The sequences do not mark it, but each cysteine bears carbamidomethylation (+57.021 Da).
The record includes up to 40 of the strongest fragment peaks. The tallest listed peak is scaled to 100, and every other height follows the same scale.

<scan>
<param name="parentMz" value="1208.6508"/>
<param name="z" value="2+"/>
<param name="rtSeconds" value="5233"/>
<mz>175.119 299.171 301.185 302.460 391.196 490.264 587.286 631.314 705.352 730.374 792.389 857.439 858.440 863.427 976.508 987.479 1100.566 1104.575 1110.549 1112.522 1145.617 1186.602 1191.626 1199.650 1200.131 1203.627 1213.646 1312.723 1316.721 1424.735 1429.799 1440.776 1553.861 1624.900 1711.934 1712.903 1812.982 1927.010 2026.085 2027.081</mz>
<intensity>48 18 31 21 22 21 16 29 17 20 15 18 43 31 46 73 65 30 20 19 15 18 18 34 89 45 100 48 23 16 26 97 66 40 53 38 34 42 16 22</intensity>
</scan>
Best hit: KFDVNTSAIQVLIEQVNNLDR, probability 99%
Modifications: none
Chemical formula: C105H174N30O35
Measured neutral mass: 2415.287 Da
Residues the ladder does not order: K1-D3, N17-D20
Fragment assignments:
- 175.119: y1
- 631.314: y5
- 730.374: y6
- 858.440: y7
- 987.479: y8
- 1100.566: y9
- 1213.646: y10
- 1312.723: y11
- 1440.776: y12
- 1553.861: y13
- 1624.900: y14
- 1711.934: y15
- 1812.982: y16
- 1927.010: y17
- 2026.085: y18
- 391.196: b3
- 490.264: b4
- 705.352: b6
- 792.389: b7
- 863.427: b8
- 976.508: b9
- 1104.575: b10
- 1203.627: b11
- 1316.721: b12
- 1429.799: b13
- 587.286: b5-NH3
- 1186.602: b11-NH3
- 1199.650: precursor-H2O++
- 1200.131: precursor-NH3++
- 2027.081: y18 iso1

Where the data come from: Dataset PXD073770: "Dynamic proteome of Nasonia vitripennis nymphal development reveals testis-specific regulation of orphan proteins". The sample is from Nasonia vitripennis. Proteolysis: trypsin. Acquisition instrument: Q Exactive HF.